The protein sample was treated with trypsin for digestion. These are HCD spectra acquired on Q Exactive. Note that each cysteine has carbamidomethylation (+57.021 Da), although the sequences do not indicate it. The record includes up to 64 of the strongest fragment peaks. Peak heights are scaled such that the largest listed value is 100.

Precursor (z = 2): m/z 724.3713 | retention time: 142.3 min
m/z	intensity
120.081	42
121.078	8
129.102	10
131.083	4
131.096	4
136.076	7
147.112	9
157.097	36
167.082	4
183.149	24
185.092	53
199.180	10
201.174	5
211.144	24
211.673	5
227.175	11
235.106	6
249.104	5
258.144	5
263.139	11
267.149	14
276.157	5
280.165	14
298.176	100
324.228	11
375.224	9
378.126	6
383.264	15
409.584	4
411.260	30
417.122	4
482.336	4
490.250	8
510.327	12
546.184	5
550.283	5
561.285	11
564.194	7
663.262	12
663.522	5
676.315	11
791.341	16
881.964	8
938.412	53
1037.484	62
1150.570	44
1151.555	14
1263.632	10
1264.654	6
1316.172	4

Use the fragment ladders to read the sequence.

The precursor is at m/z 724.3713, its charge is 2+, and its neutral mass is 1446.728 Da.

We read the y series from the C-terminus, starting from water plus a proton (19.018):
y1 147.112: +128.094 = K
y2 276.157: +129.045 = E
y3 375.224: +99.067 = V
y4 490.250: +115.026 = D
y5 561.285: +71.035 = A
y6 676.315: +115.030 = D
y7 791.341: +115.026 = D
y8 938.412: +147.071 = F
y9 1037.484: +99.072 = V
y10 1150.570: +113.086 = L/I
What remains between the final y ion and the whole peptide (MH+)? 297.17 = an unresolved gap

b series read N-terminus first; origin at a proton (1.007):
b2 185.092: +184.085 = a gap that fits P + S (order open)
b3 298.176: +113.084 = L/I
b4 411.260: +113.084 = L/I
b5 510.327: +99.067 = V

The steps fix [184.085 Da]LLVFDDADVEK, where a mass stands for residues that they leave open. L stands for leucine or isoleucine, which have the same mass.

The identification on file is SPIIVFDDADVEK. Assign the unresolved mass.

184.085 Da is SP, whose residues add up to 184.085.
The peptide's calculated mass is 1446.724 Da.

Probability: 0.99
Identified fragments: 298.176 (b(3)) | 1037.484 (y(9)) | 185.092 (b(2)) | 938.412 (y(8)) | 1150.570 (y(10)) | 120.081 (imm F) | 157.097 (a(2)) | 411.260 (b(4)) | 211.144 (int. PI) | 183.149 (int. PI-CO) | 791.341 (y(7)) | 383.264 (a(4)) | 280.165 (b(3)-H2O) | 510.327 (b(5)) | 227.175 (int. II) | 676.315 (y(6)) | 324.228 (int. PII) | 561.285 (y(5)) | 1263.632 (y(11)) | 129.102 (y(1)-H2O) | 199.180 (int. II-CO) | 147.112 (y(1)) | 375.224 (y(3)) | 490.250 (y(4)) | 378.126 (int. FDD) | 276.157 (y(2)) | 258.144 (y(2)-H2O) | 417.122 (int. DDAD) | 482.336 (a(5)) | 167.082 (b(2)-H2O)